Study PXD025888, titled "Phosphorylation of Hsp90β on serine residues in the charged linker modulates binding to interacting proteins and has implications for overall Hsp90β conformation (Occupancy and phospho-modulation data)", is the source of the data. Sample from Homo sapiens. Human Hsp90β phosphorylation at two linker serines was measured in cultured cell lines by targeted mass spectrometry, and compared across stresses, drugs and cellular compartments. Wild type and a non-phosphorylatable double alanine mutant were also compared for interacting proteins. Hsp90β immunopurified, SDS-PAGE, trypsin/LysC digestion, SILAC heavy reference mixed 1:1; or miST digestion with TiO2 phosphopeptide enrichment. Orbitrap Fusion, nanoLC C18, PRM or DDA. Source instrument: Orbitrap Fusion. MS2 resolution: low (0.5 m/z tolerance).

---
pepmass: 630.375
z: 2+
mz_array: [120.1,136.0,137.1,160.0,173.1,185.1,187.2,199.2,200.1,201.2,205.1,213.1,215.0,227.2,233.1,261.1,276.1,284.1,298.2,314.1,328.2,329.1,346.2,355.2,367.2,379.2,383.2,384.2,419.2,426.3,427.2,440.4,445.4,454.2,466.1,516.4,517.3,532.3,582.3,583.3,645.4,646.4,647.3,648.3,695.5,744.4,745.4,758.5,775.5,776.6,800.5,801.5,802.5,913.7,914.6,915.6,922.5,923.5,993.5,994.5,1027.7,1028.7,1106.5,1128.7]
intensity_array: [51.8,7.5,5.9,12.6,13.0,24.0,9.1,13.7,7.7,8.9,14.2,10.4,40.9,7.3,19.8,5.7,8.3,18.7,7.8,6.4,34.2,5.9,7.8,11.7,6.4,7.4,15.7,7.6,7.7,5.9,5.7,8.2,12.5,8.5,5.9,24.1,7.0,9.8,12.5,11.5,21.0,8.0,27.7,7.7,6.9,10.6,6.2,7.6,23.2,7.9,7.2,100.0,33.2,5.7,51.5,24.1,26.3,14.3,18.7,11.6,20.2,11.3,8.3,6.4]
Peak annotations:
| m/z | ion |
|---|---|
| 185.1 | y(1) |
| 419.2 | y(3) |
| 532.3 | y(4) |
| 645.4 | y(5) |
| 744.4 | y(6) |
| 801.5 | y(7) |
| 914.6 | y(8) |
| 1027.7 | y(9) |
| 1128.7 | y(10) |
| 233.1 | b(2) |
| 346.2 | b(3) |
| 516.4 | b(5) |
| 215.0 | b(2)-H2O |
| 328.2 | b(3)-H2O |
| 205.1 | a(2) |
| 120.1 | imm(F) |
| 517.3 | b(5) M+1 |
| 646.4 | y(5) M+1 |
| 745.4 | y(6) M+1 |
| 802.5 | y(7) M+1 |
| 915.6 | y(8) M+1 |
| 1028.7 | y(9) M+1 |
Proposed peptide: MTIIGVILSFR(+10.01)
How sure: secure, 99%
Matched intensity: 55%
Neutral mass: 1258.735 Da